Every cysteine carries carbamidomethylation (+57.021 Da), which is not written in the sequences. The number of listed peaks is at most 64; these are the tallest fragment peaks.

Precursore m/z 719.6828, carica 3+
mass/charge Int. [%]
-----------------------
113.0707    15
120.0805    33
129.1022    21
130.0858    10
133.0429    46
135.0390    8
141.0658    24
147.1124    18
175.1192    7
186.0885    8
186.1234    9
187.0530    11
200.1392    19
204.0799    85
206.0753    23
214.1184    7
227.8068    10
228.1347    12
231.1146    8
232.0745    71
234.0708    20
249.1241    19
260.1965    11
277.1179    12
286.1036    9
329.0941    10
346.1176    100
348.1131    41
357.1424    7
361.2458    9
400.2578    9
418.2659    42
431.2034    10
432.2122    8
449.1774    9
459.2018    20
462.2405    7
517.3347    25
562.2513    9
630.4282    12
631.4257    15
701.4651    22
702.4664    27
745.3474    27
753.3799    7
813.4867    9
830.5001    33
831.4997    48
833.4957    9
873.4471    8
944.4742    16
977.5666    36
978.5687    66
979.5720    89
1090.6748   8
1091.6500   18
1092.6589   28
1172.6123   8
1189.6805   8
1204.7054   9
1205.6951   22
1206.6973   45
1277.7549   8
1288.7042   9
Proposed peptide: EFLDFFWDIAKPDQETR (good)
Mods: none
Chemical formula: C101H141N23O30
Matched intensity: 10%
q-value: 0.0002
From protein: Myb-binding protein 1A (Mybbp1a, Q7TPV4)
Taxon: Mus musculus
Residues whose order the peaks leave open: E1-F2, L3-F5, F6-W7, D8-I9, P12-T16
Fragment matches:
immonium F 120.08
y1 175.12
a2 249.12
b2 277.12
y6 745.35
y12^2 753.38
y7 873.45
y8 944.47
y10 1172.61
Probable second peptide in the scan: CANLFEALVGTLK (2+), giving y1 147.11, b2 232.07, y2 260.20, b3 346.12, y3 361.25, y4 418.27, b4 459.20, y5 517.33, y8 830.50, y9 977.57

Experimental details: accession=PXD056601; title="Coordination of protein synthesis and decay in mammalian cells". Material from Mus musculus was analysed. Proteins were subjected to digestion with trypsin. Acquired on Orbitrap Exploris 480 with HCD.